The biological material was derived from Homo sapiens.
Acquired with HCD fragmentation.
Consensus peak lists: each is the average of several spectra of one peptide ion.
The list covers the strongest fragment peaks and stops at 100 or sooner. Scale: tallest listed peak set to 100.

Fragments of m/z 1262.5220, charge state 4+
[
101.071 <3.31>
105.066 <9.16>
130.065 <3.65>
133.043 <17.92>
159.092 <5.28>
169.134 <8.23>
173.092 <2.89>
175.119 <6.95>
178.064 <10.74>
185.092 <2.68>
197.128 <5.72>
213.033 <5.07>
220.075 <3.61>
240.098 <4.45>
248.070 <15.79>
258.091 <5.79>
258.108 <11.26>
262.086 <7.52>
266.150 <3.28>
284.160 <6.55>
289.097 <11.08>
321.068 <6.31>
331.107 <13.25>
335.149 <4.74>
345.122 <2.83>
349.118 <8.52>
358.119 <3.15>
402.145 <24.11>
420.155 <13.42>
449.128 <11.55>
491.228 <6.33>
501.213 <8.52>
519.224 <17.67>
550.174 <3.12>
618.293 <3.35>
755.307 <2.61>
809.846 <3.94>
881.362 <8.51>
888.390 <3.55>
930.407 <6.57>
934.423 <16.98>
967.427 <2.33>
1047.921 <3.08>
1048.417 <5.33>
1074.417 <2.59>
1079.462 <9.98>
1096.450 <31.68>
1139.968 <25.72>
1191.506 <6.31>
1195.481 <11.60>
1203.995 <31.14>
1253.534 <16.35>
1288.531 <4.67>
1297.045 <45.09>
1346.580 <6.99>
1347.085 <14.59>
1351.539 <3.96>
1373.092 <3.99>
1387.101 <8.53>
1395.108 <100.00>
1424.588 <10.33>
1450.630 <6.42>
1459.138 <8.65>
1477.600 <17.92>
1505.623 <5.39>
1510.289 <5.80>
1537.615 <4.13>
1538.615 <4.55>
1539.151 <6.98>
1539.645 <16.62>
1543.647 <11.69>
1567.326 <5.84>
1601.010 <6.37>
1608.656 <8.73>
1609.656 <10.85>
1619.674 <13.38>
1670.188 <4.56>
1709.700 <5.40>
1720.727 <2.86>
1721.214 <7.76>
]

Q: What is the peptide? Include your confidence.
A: SC(cam)TAVVC(cam)RPC(cam)C(cam)WATTC(cam)C(cam)QPVSVQSPC(cam)C(cam)RPPC(cam)GQPTPC(cam)STTC(cam)R (99%)

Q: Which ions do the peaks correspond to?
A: [(1395.108, "y24^2"), (1297.045, "y22^2"), (1096.450, "y18^2"), (1203.995, "y20^2"), (1139.968, "y19^2"), (402.145, "b4-18"), (133.043, "Imm-C(cam)"), (519.224, "b5"), (934.423, "b8"), (1539.645, "y26^2+i"), (1253.534, "y21^2"), (248.070, "b2"), (1347.085, "y23^2+i"), (420.155, "b4"), (331.107, "b3-18"), (1195.481, "y20-17^2"), (449.128, "C(cam)C(cam)Q internal"), (289.097, "C(cam)Q internal"), (1609.656, "b13+i"), (1079.462, "y9"), (1608.656, "b13"), (1459.138, "y25^2"), (349.118, "b3"), (501.213, "b5-18"), (881.362, "y7"), (169.134, "PV-28 internal"), (262.086, "C(cam)T internal"), (1346.580, "y23^2"), (1539.151, "y26^2"), (175.119, "y1"), (930.407, "y24^3"), (284.160, "PVS internal"), (1450.630, "y25-17^2"), (491.228, "a5"), (321.068, "C(cam)C(cam) internal"), (1191.506, "b10"), (1510.289, "y37^3"), (258.091, "PC(cam) internal"), (197.128, "PV internal"), (1709.700, "b14"), (1048.417, "y17^2+i"), (159.092, "Imm-W"), (335.149, "y2"), (1288.531, "y22-17^2"), (1538.615, "b12+i"), (1537.615, "b12"), (1351.539, "b11"), (809.846, "y14^2"), (220.075, "a2"), (618.293, "b6"), (101.071, "Imm-Q"), (266.150, "PVS-18 internal"), (550.174, "TC(cam)C(cam)Q internal"), (1047.921, "y17^2"), (173.092, "TA internal"), (345.122, "SPC(cam) internal"), (185.092, "SP internal")]

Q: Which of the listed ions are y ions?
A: y1, y2, y7, y9, y14, y17, y18, y19, y20, y21, y22, y23, y24, y25, y26 and y37.

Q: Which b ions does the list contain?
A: b2, b3, b4, b5, b6, b8, b10, b11, b12, b13 and b14.

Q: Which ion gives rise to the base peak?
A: That peak, m/z 1395.108, is y24^2: the last 24 residues (PVSVQSPCCRPPCGQPTPCSTTCR), charge 2+.